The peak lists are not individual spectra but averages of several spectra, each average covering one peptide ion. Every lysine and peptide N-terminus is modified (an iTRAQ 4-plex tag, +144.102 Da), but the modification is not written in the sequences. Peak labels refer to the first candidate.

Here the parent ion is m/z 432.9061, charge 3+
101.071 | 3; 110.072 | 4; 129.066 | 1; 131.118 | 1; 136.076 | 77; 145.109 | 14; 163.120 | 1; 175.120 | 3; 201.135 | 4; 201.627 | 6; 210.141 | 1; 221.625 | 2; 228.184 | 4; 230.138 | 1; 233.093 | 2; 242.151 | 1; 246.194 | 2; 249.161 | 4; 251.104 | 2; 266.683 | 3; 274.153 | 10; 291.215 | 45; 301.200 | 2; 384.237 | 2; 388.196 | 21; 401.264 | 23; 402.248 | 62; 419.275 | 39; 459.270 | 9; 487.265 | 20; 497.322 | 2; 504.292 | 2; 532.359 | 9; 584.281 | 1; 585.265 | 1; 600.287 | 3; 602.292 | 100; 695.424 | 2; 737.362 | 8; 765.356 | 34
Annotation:
- y1, 291.215
- y2, 419.275
- y2^2, 210.141
- y3, 532.359
- y3^2, 266.683
- y4, 695.424
- b1, 274.153
- b2, 388.196
- b3, 487.265
- b4, 602.292
- b5, 765.356
- y2-H2O, 401.264
- y2-NH3, 402.248
- y2-NH3^2, 201.627
- b4-H2O, 584.281
- b4-NH3, 585.265
- a3, 459.270
- a5, 737.362
- int(IQ), 242.151
- imm Q, 101.071
- imm Y, 136.076
- cleaved tag, 145.109
Putative peptide: ENVDYIQK
Match probability: 0.99
Monoisotopic mass: 1295.6965 Da; Intensity explained: 92%; Taxon: Plasmodium falciparum; Order taken from the database: none

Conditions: This one is from Plasmodium falciparum. Frag. method: HCD.